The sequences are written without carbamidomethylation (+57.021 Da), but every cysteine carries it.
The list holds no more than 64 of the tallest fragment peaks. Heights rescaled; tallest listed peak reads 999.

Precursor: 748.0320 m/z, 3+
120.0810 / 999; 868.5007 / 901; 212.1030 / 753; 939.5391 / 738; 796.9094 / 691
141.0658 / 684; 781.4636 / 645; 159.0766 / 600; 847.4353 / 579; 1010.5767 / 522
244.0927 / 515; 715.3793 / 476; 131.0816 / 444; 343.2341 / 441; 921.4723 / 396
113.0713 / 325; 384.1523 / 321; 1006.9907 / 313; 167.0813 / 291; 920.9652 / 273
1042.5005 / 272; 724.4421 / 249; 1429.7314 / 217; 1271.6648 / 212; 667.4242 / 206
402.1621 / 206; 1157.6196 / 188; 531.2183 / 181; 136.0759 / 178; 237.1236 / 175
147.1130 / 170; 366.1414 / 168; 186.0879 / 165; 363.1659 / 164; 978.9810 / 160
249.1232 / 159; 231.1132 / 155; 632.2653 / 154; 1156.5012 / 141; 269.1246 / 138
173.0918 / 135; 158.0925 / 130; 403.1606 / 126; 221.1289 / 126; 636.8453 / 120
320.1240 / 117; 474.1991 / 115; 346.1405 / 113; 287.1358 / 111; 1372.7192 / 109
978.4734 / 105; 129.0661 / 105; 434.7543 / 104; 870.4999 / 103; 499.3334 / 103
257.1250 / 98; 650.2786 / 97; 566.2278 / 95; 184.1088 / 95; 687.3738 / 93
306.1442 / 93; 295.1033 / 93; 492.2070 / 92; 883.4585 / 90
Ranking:
1. GTAGDFTYGTNFAASGGPARPVK (0.99)
PTMs: none | Calculated monoisotopic mass: 2241.0814 Da | Error: -3.2 ppm | Backbone bonds with an ion: 19 of 22 | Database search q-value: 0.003 | Source protein: GDSL-like lipase (gdslll, Q4A3V3) | Order taken from the database: G1-T2, P18-A19, P21-V22
Assigned peaks: 120.0810 [immonium F], 129.0661 [int(AG)], 131.0816 [a2], 136.0759 [immonium Y], 141.0658 [b2-H2O], 147.1130 [y1], 159.0766 [b2], 173.0918 [int(TA)], 212.1030 [b3-H2O], 221.1289 [int(FT-CO)], 231.1132 [int(FT-H2O)], 244.0927 [int(AGD)], 249.1232 [int(FT)], 269.1246 [b4-H2O], 287.1358 [b4], 320.1240 [int(GDF)], 343.2341 [y3], 363.1659 [int(TNF)], 384.1523 [b5-H2O], 402.1621 [b5], 434.7543 [y9++], 499.3334 [y4], 531.2183 [b6-H2O], 632.2653 [b7-H2O], 650.2786 [b7], 667.4242 [y6], 715.3793 [y15++], 724.4421 [y7], 781.4636 [y8], 796.9094 [y16++], 847.4353 [y17++], 868.5007 [y9], 920.9652 [y18++], 921.4723 [y18++ M+1], 939.5391 [y10], 978.4734 [y19++], 978.9810 [y19++ M+1], 1006.9907 [y20++], 1010.5767 [y11], 1042.5005 [y21++], 1157.6196 [y12], 1271.6648 [y13], 1372.7192 [y14], 1429.7314 [y15]

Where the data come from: The study covers Physcomitrium patens and Arabidopsis thaliana. Digestion: trypsin. What were the spectra measured on? Q Exactive.